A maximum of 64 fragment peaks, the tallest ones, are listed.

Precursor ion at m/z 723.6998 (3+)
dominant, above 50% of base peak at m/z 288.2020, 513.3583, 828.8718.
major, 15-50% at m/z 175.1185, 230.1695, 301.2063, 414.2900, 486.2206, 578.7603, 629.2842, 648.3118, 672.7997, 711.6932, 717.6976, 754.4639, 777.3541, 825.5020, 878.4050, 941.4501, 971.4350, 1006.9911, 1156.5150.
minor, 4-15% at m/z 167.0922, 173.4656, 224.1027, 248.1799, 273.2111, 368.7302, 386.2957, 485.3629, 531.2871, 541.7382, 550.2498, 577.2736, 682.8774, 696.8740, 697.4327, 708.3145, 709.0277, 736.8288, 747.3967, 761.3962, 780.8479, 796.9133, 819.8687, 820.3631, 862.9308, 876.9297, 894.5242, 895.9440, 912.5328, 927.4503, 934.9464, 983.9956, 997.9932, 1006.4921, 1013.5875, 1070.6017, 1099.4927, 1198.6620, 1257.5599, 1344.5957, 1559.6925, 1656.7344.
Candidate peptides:
- [TMT6plex]-AIVPSGASTGQH[Carbamidomethyl]EAC[Carbamidomethyl]ELR - highly likely
Modifications: a TMT 6/10/11-plex tag on the N-terminus, carbamidomethylation on H12 and carbamidomethylation on C15
Calculated monoisotopic mass: 2168.0847 Da
Backbone bonds with an ion: 17 of 17
Protein: Enolase (CTHT_0067300, G0SGR6)
Residues: 33-50
Precursor neutral mass: 2168.078 Da
Annotated peaks: 175.1185 -> y1 | 230.1695 -> tag ion | 273.2111 -> a1 | 288.2020 -> y2 | 301.2063 -> b1 | 386.2957 -> a2 | 414.2900 -> b2 | 485.3629 -> a3 | 486.2206 -> y7²⁺ | 513.3583 -> b3 | 541.7382 -> y8-NH3²⁺ | 550.2498 -> y8²⁺ | 577.2736 -> y4 | 578.7603 -> y9²⁺ | 629.2842 -> y10²⁺ | 648.3118 -> y5 | 672.7997 -> y11²⁺ | 696.8740 -> b12²⁺ | 708.3145 -> y12²⁺ | 717.6976 -> precursor-H2O³⁺ | 736.8288 -> y13²⁺ | 754.4639 -> b6 | 761.3962 -> b13²⁺ | 777.3541 -> y6 | 796.9133 -> b14²⁺ | 819.8687 -> y15-H2O²⁺ | 820.3631 -> y15-NH3²⁺ | 825.5020 -> b7 | 828.8718 -> y15²⁺ | 876.9297 -> b15²⁺ | 878.4050 -> y16²⁺ | 894.5242 -> b8-H2O | 912.5328 -> b8 | 934.9464 -> y17²⁺ | 941.4501 -> b16²⁺ | 971.4350 -> y7 | 997.9932 -> b17²⁺ | 1013.5875 -> b9 | 1070.6017 -> b10 | 1099.4927 -> y8 | 1156.5150 -> y9 | 1198.6620 -> b11 | 1257.5599 -> y10 | 1344.5957 -> y11 | 1559.6925 -> y14 | 1656.7344 -> y15

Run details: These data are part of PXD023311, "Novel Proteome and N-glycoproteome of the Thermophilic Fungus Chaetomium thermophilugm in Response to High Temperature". The biological source of the sample is Thermochaetoides thermophila. Conditions of this sample: strain: CGMCC 3.17990; material: mycelium; medium: CCM medium; time: 3 days growth; temperature: 30, 50 and 55 °C mixed in one TMT set; fraction: 12. The enzyme used for digestion was trypsin. Instrument and fragmentation method: Q Exactive Plus, HCD.